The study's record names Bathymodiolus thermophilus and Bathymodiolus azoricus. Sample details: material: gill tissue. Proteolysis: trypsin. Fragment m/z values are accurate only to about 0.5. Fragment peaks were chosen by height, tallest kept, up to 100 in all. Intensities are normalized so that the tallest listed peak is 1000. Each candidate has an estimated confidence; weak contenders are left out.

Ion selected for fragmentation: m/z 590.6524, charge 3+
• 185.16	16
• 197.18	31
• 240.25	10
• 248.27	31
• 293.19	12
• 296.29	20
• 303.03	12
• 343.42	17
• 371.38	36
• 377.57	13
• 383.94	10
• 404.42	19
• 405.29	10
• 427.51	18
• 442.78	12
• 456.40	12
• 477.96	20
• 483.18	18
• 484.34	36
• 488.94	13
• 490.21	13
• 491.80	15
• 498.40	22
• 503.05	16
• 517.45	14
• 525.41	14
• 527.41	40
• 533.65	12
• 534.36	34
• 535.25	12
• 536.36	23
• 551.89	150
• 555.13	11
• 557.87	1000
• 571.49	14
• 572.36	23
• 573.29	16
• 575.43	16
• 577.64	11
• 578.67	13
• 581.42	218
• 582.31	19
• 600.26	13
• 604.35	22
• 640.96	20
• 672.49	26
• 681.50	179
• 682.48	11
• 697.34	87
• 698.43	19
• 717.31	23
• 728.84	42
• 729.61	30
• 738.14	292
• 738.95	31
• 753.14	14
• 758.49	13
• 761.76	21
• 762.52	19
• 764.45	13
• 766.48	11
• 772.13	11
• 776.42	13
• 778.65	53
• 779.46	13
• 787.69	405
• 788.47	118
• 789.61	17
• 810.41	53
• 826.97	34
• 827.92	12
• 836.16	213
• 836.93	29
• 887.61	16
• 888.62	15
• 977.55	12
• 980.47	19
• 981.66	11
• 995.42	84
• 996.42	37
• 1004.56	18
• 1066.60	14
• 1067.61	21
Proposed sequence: VPVIYGHSEAINIETK (confidence 99%)
PTMs: none
Elemental formula: C80H128N20O25
Precursor error: -0.3 ppm
Precursor neutral mass: 1768.935 Da
Peaks accounted for: 248.27 [y2], 604.35 [y5], 717.31 [y6], 681.50 [y12^2+], 738.14 [y13^2+], 787.69 [y14^2+], 836.16 [y15^2+], 557.87 [y15^3+], 197.18 [b2], 296.29 [b3], 572.36 [b5], 527.41 [b10^2+], 640.96 [b12^2+], 697.34 [b13^2+], 672.49 [y12-H2O^2+], 826.97 [y15-H2O^2+], 551.89 [y15-H2O^3+]